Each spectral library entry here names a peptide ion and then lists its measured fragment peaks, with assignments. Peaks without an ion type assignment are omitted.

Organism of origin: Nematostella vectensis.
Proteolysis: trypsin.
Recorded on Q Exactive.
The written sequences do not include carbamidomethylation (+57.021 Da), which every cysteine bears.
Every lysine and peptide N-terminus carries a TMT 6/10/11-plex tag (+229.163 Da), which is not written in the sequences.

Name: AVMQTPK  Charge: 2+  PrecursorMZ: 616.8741
230.169 (100)(intact tag)  273.211 (11)(a1)  301.206 (25)(b1)  372.279 (8)(a2)  376.274 (24)(y1)  400.274 (22)(b2)  473.327 (65)(y2)  531.315 (11)(b3)  574.374 (10)(y3)  659.372 (18)(b4)
760.420 (15)(b5)  833.472 (12)(y5)  932.540 (6)(y6)
ID confidence: 0.99

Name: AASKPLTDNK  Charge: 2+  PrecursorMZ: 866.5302
230.169 (100)(intact tag)  273.211 (7)(a1)  301.206 (15)(b1)  372.243 (11)(b2)  376.274 (17)(y1)  459.274 (8)(b3)  490.317 (69)(y2)  605.343 (8)(y3)  621.874 (15)(b8^2)  637.394 (5)(y7^2)
706.391 (9)(y4)  716.429 (14)(y9^2)  788.535 (19)(a4)  798.519 (7)(b4-18)  802.454 (24)(y5-17)  816.531 (39)(b4)  916.526 (63)(y6)  1026.667 (7)(b6)  1242.742 (42)(b8)  1356.787 (8)(b9)
1360.813 (14)(y8)  1431.854 (9)(y9)
ID confidence: 0.99

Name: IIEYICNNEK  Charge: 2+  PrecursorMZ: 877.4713
136.074 (6)(imm Y)  230.167 (100)(intact tag)  315.255 (22)(a1)  343.250 (33)(b1)  376.271 (34)(y1)  456.333 (13)(b2)  505.311 (11)(y2)  585.373 (21)(b3)  619.352 (5)(y3)  733.396 (5)(y4)
748.435 (12)(b4)  861.521 (7)(b5)  893.423 (10)(y5)  1006.506 (5)(y6)
ID confidence: 0.90

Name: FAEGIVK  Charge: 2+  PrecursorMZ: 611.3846
102.055 (5)(imm E)  120.081 (13)(imm F)  230.169 (100)(intact tag)  349.242 (13)(a1)  376.274 (46)(y1)  377.237 (24)(b1)  448.274 (13)(b2)  475.343 (18)(y2)  549.320 (4)(a3)  577.316 (15)(b3)
588.425 (4)(y3)  602.380 (5)(parent-18^2)  634.337 (17)(b4)  645.447 (22)(y4)  719.427 (8)(a5)  747.420 (21)(b5)  774.489 (11)(y5)  845.527 (21)(y6)  846.490 (11)(b6)
ID confidence: 0.99

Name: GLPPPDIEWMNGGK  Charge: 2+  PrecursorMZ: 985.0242
159.090 (4)(imm W)  167.116 (4)(int PP-28)  195.110 (6)(int PP)  213.084 (5)(int PD)  230.167 (41)(intact tag)  259.193 (8)(a1)  287.188 (65)(b1)  310.136 (8)(int PPD)  372.276 (76)(a2)  376.271 (11)(y1)
400.271 (100)(b2)  407.187 (10)(int PPPD)  423.219 (5)(int PPDI)  433.292 (8)(y2)  490.312 (19)(y3)  497.322 (11)(b3)  520.270 (5)(int PPPDI)  552.259 (6)(int PPDIE)  604.354 (19)(y4)  649.311 (5)(int PPPDIE)
735.392 (16)(y5)  736.864 (20)(y11^2)  785.390 (11)(y12^2)  806.450 (7)(b6)  921.469 (15)(y6)  1050.511 (8)(y7)  1163.594 (10)(y8)  1375.669 (13)(y10)  1472.721 (9)(y11)  1569.772 (9)(y12)
ID confidence: 0.99